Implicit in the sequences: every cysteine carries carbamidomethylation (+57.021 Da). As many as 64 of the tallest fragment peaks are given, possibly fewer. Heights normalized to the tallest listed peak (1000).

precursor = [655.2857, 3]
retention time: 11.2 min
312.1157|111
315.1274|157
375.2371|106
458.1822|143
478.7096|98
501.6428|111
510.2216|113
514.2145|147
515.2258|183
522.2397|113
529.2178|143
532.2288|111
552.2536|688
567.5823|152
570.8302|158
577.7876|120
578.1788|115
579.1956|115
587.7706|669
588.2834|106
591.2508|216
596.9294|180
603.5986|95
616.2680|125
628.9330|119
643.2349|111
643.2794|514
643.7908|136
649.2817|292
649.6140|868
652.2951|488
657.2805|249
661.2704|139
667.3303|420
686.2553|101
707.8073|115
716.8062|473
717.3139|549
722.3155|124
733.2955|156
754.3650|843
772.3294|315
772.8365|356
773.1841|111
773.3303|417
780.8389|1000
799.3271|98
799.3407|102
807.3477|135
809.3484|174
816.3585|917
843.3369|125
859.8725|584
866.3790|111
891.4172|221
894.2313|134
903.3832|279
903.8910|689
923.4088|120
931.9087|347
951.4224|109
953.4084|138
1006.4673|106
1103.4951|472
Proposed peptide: TGSSAQEEAPDHSYESLR
Confidence in the match: 0.99
Modifications: none
Elemental formula: C80H122N24O34
Bonds covered: 12 of 17
Specificity: one end was not made by the enzyme
Order taken from the database: P10-D11, Y14-R18
Marked peaks:
- 780.84: y13++
- 816.36: y14++
- 649.61: parent-NH3+++
- 754.37: y6
- 552.25: y9++
- 587.77: y10++
- 859.87: y15++
- 717.31: y12++ M+1
- 643.28: y11-H2O++
- 652.30: y11++
- 716.81: y12++
- 1103.50: y9
- 667.33: y5
- 772.84: y13-NH3++ M+1
- 931.91: y17++
- 772.33: y13-NH3++
- 649.28: parent-H2O+++
- 903.38: y16++
- 891.42: y7
- 315.13: b4-H2O
- 514.21: b6-H2O
- 458.18: internal AQEE
- 661.27: b7
- 807.35: y14-H2O++
- 843.34: b9-H2O
- 707.81: y12-H2O++
- 532.23: b6

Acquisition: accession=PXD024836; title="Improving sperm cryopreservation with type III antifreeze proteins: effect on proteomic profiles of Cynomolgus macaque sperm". The sample: organism: Macaca fascicularis; material: sperm. The peptides come from proteins digested with trypsin. Data acquired on timsTOF Pro.